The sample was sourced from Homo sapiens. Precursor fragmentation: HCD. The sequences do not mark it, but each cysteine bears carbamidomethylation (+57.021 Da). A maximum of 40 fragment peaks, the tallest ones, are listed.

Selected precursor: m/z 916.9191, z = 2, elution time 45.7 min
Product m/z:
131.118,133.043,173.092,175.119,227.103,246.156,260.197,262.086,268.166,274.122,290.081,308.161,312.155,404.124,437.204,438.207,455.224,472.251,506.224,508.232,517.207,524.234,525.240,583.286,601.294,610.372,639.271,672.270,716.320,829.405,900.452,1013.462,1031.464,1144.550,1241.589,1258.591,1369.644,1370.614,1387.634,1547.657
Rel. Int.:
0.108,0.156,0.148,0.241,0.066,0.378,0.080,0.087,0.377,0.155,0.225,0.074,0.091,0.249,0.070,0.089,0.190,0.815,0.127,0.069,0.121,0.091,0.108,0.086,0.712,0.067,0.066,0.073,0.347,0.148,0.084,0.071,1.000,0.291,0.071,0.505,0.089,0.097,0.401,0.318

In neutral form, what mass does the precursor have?
It is 1831.824 Da, since (m/z − 1.00728) × 2 gives that value.

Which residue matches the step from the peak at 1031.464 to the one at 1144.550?
The step is 113.086; leucine or isoleucine (L/I) has residue mass 113.084 and matches it.

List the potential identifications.
1) ATLCENLDSLDEPEAR: 0.99

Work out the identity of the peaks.
immonium C(cam) = 133.043, b2 = 173.092, y1 = 175.119, int. EP = 227.103, y2 = 246.156, int. CE-CO = 262.086, b3-H2O = 268.166, int. LC = 274.122, int. CE = 290.081, int. CEN = 404.124, y4-NH3 = 455.224, y4 = 472.251, int. LCEN = 517.207, y5-H2O = 583.286, y5 = 601.294, b6-NH3 = 672.270, y6 = 716.320, y7 = 829.405, y9-H2O = 1013.462, y9 = 1031.464, y10 = 1144.550, y11 = 1258.591, y12-NH3 = 1370.614, y12 = 1387.634, y13 = 1547.657